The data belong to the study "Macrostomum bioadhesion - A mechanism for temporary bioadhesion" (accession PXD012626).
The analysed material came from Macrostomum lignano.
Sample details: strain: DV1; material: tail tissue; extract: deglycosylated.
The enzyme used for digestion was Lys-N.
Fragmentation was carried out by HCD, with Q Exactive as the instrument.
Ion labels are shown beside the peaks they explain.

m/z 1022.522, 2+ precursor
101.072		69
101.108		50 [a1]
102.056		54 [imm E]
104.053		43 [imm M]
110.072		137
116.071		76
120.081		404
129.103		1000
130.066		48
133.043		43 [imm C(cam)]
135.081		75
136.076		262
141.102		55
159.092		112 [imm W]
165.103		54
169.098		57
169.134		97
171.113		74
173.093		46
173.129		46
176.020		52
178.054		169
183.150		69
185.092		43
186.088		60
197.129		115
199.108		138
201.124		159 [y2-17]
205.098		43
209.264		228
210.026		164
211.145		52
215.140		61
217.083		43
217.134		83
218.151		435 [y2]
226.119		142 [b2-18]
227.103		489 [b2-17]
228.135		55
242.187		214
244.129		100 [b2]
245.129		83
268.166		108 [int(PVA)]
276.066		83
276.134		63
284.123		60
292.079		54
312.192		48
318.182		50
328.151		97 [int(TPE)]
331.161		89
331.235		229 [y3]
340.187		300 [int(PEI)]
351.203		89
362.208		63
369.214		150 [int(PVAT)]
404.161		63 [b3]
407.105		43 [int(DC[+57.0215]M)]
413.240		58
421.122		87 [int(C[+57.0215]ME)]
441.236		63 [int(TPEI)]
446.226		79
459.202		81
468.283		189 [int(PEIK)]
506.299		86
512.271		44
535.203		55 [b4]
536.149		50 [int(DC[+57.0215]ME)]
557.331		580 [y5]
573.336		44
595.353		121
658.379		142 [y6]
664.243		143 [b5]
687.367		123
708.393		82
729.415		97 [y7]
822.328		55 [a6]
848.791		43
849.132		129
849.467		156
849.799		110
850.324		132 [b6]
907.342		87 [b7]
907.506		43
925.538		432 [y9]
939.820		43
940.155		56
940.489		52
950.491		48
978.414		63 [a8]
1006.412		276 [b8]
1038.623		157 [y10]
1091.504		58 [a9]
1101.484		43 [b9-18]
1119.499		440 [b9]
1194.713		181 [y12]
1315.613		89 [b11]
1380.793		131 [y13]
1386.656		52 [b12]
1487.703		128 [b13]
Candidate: KDC[+57.0215]MEWGVLPVATPEIKA
How sure: very strong, 99%
Modified residues: carbamidomethylation on C3 | Formula: C91H146N22O27S2 | Monoisotopic mass: 2043.0169 Da | Share of listed intensity explained: 51% | Residues whose order the peaks leave open: K1-D2, P10-V11, P14-E15, K17-A18